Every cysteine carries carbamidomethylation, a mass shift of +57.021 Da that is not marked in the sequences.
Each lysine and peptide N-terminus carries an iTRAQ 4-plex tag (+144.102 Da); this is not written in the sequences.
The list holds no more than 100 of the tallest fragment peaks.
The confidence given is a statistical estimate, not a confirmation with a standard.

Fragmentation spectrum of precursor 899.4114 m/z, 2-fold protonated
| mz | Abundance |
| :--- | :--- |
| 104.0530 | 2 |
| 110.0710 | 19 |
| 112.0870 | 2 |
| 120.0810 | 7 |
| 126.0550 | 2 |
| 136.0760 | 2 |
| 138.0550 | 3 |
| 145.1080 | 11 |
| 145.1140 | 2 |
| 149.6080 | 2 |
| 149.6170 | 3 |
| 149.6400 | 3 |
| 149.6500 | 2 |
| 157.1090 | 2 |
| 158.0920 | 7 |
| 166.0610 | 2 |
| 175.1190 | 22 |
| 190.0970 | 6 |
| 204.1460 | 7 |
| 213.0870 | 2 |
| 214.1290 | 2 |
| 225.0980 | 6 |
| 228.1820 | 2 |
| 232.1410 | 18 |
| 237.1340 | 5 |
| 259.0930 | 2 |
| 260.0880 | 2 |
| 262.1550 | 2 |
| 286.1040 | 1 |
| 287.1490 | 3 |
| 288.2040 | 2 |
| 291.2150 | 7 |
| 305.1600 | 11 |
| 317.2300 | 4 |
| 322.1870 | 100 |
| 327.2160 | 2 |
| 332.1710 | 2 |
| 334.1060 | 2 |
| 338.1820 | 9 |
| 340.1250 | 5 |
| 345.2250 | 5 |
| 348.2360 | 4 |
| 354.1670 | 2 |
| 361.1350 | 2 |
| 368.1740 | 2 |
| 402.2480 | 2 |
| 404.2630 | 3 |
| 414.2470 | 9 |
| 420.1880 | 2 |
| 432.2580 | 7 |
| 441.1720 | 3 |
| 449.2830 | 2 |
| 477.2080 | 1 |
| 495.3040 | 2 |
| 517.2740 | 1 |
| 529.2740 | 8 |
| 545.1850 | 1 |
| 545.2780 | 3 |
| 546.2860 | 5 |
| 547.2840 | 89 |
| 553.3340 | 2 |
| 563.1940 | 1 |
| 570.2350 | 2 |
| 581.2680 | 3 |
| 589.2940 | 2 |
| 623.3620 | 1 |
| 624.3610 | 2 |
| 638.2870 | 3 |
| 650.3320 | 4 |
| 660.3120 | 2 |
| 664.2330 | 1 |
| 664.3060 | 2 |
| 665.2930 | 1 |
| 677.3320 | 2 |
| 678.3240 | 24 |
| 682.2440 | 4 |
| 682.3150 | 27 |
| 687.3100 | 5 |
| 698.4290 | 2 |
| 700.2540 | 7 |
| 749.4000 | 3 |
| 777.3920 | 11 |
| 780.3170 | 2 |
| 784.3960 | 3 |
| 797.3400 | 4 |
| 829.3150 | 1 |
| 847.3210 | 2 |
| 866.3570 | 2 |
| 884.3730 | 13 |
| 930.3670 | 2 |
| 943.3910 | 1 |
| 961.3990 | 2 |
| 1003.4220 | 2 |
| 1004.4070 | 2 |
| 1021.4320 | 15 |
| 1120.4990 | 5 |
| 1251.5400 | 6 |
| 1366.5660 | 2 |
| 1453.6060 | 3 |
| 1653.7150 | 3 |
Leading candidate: SLSDMVHSDTSGDFR, confident
PTMs: only the fixed ones
Calculated monoisotopic mass: 1796.8121 Da
Bonds covered: 12 of 14
Species: Mus musculus
Measured neutral mass: 1796.808 Da
Order taken from the database: S11-D13
Peaks accounted for: 104.0530 immonium M, 110.0710 immonium H, 112.0870 immonium R-NH3, 120.0810 immonium F, 145.1080 tag ion, 157.1090 y1-H2O+, 158.0920 y1-NH3+, 175.1190 y1+, 204.1460 a1+, 225.0980 HS internal, 232.1410 b1+, 237.1340 VH internal, 260.0880 SGD internal, 305.1600 y2-NH3+, 317.2300 a2+, 322.1870 y2+, 327.2160 b2-H2O+, 334.1060 SDM internal, 340.1250 HSD internal, 345.2250 b2+, 361.1350 DTSG internal, 368.1740 MVH internal, 404.2630 a3+, 414.2470 b3-H2O+, 420.1880 y3-NH3+, 432.2580 b3+, 441.1720 HSDT internal, 477.2080 y4-NH3+, 529.2740 b4-H2O+, 547.2840 b4+, 581.2680 y5+, 650.3320 a5+, 660.3120 b5-H2O+, 664.3060 y6-H2O+, 665.2930 y6-NH3+, 678.3240 b5+, 682.3150 y6+, 749.4000 a6+, 777.3920 b6+, 780.3170 y7-NH3+, 797.3400 y7+, 866.3570 y8-H2O+, 884.3730 y8+, 1003.4220 y9-H2O+, 1004.4070 y9-NH3+, 1021.4320 y9+, 1120.4990 y10+, 1251.5400 y11+, 1366.5660 y12+, 1453.6060 y13+

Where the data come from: The specimen is from Mus musculus. Experimental condition: material: sperm; itraq mix: Cmtm4 knockout and wild type. Protein cleavage by trypsin. Source instrument: Q Exactive.